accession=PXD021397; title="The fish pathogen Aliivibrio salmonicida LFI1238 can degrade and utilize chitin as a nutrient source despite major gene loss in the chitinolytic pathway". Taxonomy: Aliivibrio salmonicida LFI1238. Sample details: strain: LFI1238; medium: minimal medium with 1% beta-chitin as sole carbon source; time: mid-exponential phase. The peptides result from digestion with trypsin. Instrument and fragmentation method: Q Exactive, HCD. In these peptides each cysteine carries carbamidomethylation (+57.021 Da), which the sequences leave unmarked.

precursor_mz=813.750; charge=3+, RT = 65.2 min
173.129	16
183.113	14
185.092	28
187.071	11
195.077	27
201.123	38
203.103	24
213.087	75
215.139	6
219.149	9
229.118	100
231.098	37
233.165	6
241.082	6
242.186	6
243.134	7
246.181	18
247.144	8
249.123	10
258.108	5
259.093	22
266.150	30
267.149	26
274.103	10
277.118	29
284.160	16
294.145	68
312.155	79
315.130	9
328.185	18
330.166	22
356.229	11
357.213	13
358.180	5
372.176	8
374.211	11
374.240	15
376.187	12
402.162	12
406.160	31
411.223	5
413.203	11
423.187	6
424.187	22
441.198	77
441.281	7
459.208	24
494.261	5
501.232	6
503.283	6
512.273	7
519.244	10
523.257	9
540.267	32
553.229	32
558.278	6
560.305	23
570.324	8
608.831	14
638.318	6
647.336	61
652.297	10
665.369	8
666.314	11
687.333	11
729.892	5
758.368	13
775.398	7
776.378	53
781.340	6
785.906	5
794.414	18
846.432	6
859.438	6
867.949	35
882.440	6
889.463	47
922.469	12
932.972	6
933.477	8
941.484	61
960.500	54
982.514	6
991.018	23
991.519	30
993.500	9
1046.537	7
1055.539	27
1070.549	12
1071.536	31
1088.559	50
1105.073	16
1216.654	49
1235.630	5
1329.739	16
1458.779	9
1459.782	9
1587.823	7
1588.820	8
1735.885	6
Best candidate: ETVEVFFEEIKQALESGEQVK 99%
Elemental formula: C109H171N25O38; Calculated monoisotopic mass: 2438.2217 Da; Intensity explained: 82%; Bond coverage: 18 of 20; Source protein: Integration host factor subunit alpha (ihfA, B6EN06); Location: 25-45; Taxon: Aliivibrio salmonicida; Measured neutral mass: 2438.228 Da; Order not shown by the fragments: E1-T2, V20-K21
Fragment matches:
y2+ 246.181
y3+ 374.240
y4+ 503.283
y5+ 560.305
y6+ 647.336
y7+ 776.378
y8+ 889.463
y9+ 960.500
y10+ 1088.559
y11+ 1216.654
y11++ 608.831
y12+ 1329.739
y12++ 665.369
y13+ 1458.779
y13++ 729.892
y14+ 1587.823
y14++ 794.414
y15++ 867.949
y16++ 941.484
y17++ 991.018
y18++ 1055.539
y19++ 1105.073
b2+ 231.098
b3+ 330.166
b4+ 459.208
b5+ 558.278
y3-H2O+ 356.229
y3-NH3+ 357.213
y7-H2O+ 758.368
y10-H2O+ 1070.549
y10-NH3+ 1071.536
y14-NH3++ 785.906
y15-NH3++ 859.438
y16-NH3++ 932.972
y17-NH3++ 982.514
y18-H2O++ 1046.537
b2-H2O+ 213.087
b3-H2O+ 312.155
b4-H2O+ 441.198
b5-H2O+ 540.267
b6-H2O+ 687.333
a2+ 203.103
internal-TV-CO 173.129
internal-TV-H2O 183.113
internal-GE 187.071
internal-TV 201.123
internal-EI-CO 215.139
internal-VF-CO 219.149
internal-VE 229.118
internal-EE-H2O 241.082
internal-IK 242.186
internal-EI 243.134
internal-VF 247.144
internal-FE-CO 249.123
internal-EQ 258.108
internal-EE 259.093
internal-ESG 274.103
internal-FE 277.118
internal-GEQ 315.130
internal-VEV 328.185
internal-EEI 372.176
internal-EVF 376.187
internal-SGEQ 402.162
internal-FEE 406.160
internal-FFE 424.187
internal-IKQA 441.281
internal-FEEI 519.244
internal-EVFF 523.257
internal-FFEE 553.229
y16-NH3++ M+1 933.477
y17++ M+1 991.519
y13+ M+1 1459.782
y14+ M+1 1588.820